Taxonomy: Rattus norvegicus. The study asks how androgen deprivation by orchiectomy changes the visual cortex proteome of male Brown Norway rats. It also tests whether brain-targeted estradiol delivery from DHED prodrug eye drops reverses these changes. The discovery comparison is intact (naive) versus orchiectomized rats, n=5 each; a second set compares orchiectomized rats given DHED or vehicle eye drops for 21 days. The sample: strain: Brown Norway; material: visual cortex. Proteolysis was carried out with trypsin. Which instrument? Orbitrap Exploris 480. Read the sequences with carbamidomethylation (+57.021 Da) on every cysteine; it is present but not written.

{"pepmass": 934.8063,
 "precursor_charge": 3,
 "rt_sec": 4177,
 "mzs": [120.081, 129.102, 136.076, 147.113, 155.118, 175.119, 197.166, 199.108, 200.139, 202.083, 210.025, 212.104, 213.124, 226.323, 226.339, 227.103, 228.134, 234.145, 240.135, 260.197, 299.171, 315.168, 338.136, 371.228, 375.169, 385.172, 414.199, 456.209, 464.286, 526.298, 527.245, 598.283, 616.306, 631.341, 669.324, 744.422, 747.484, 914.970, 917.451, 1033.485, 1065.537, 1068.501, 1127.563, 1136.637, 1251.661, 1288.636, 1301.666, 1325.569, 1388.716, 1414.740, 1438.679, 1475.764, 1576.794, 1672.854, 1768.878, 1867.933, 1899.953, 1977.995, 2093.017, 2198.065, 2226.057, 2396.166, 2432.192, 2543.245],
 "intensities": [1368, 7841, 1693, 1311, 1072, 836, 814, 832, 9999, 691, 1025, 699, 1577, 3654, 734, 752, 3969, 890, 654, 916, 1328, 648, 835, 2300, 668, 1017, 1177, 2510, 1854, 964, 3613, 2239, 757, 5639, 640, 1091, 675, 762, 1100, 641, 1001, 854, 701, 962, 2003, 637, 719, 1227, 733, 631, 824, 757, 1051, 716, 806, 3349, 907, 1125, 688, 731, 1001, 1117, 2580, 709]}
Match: KIEPELDGSSAVTSHDSSTNGLIGFIK, confident
Mass error: -4.0 ppm
Bond coverage: 16 of 26
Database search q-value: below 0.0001
Taxon: Rattus norvegicus
Neutral mass: 2801.397 Da
Annotated peaks: 129.102 = y1-H2O, 2432.192 = y24, 371.228 = b3, 1251.661 = y12, 464.286 = y4, 120.081 = imm(F), 299.171 = b5++, 147.113 = y1, 1977.995 = y20, 2396.166 = b24, 1576.794 = y15, 2226.057 = b22, 1136.637 = y11, 260.197 = y2, 1475.764 = y14, 1388.716 = y13, 2198.065 = a22, 2543.245 = b25, 1127.563 = b11, 2093.017 = y21, 747.484 = y7